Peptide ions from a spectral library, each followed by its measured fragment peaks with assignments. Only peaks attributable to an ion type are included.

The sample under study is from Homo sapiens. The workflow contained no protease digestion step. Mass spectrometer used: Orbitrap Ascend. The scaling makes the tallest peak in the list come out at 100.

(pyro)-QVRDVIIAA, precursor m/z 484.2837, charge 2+
161.092 15 y2
183.113 6 a2
482.237 6 b4
553.309 4 a5
581.305 24 b5
666.396 9 a6
694.389 100 b6
779.479 60 a7
807.473 80 b7
850.517 22 a8
878.512 7 b8
Est. probability: 0.98

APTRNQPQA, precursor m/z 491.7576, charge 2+
141.102 13 a2
298.140 21 y3-17
315.167 32 y3
334.679 10 b6^2+
640.354 21 a6
651.324 10 b6-17
668.347 100 b6
748.377 15 b7-17
765.402 23 b7
797.397 11 y7-17
814.426 18 y7
865.470 14 a8
876.438 13 b8-17
893.461 44 b8
911.474 44 y8
Est. probability: 0.99

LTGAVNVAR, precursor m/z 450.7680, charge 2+
129.066 3 int GA
159.077 5 int TG
171.113 4 int AV
175.119 5 y1
187.144 15 a2
215.139 9 b2
246.156 3 y2
254.150 6 b3-18
345.225 3 y3
459.268 18 y4
558.336 20 y5
629.372 8 y6
686.395 100 y7
787.441 45 y8
Est. probability: 0.99

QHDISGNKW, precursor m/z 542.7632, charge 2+
110.071 17 Imm-H
159.092 24 Imm-W
205.097 26 y1
248.114 36 b2-18
249.099 83 b2-17
333.193 22 y2
363.142 21 b3-18
364.125 100 b3-17
381.152 13 b3
387.199 13 int SGNK
476.226 26 b4-18
477.209 43 b4-17
504.258 15 y4
564.240 28 b5-17
574.262 13 y5-17
591.289 76 y5
620.280 11 b6-18
621.263 12 b6-17
704.373 38 y6
734.322 30 b7-18
735.310 34 b7-17
752.334 11 b7
802.375 22 y7-17
819.401 89 y7
862.416 53 b8-18
863.405 26 b8-17
880.424 34 b8
1084.515 44 prec
Est. probability: 0.99

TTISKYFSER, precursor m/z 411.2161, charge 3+
136.076 61 Imm-Y
175.109 14 a2
175.119 15 y1
185.092 10 b2-18
391.194 18 y3
415.214 15 y6^2+
515.272 21 y8^2+
538.265 31 y4
701.325 91 y5
829.422 15 y6
916.453 100 y7
1130.584 22 y9
Est. probability: 0.99